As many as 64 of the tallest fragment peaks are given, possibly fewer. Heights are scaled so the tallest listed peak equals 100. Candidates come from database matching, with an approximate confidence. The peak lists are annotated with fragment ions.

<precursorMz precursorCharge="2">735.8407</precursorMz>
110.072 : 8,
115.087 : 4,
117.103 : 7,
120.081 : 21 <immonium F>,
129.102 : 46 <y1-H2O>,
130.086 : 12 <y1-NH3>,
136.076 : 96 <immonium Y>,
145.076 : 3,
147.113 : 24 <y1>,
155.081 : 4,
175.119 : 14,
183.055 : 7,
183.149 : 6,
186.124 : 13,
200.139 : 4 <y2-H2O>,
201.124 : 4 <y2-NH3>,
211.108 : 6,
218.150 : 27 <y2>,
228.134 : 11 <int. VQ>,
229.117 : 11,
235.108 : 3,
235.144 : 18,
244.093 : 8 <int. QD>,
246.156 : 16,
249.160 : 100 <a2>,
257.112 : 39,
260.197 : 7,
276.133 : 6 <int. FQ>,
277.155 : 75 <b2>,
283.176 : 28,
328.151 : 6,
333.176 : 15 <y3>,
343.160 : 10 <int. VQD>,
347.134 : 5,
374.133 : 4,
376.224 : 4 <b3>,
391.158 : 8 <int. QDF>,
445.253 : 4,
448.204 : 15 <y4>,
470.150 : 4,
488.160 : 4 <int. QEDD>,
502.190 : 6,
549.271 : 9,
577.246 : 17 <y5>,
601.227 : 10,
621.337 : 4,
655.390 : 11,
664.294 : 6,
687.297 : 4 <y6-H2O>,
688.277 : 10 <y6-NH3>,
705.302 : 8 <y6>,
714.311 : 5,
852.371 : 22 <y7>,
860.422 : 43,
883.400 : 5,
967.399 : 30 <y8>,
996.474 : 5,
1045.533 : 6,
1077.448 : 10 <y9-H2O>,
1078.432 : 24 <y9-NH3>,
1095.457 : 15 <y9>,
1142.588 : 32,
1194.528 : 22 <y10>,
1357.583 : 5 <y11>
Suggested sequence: IYVQDFQEDDAK, firm, 99%
Modifications: none
Elemental formula: C65H95N15O24
Error: -0.4 ppm
Intensity explained: 65%
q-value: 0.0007
Observed mass: 1469.667 Da
Stretches of unproven order: none

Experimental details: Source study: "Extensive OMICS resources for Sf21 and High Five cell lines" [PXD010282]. Organisms in this study: Spodoptera frugiperda and Trichoplusia ni. Experimental condition: strain: Sf21; material: cells; extract: tryptic peptides, high pH reversed-phase prefractionated; method: MaxQuant Andromeda peak list, HCD FTMS. Protease: trypsin. Fragment peaks have been charge-reduced to 1+ wherever their charge could be determined.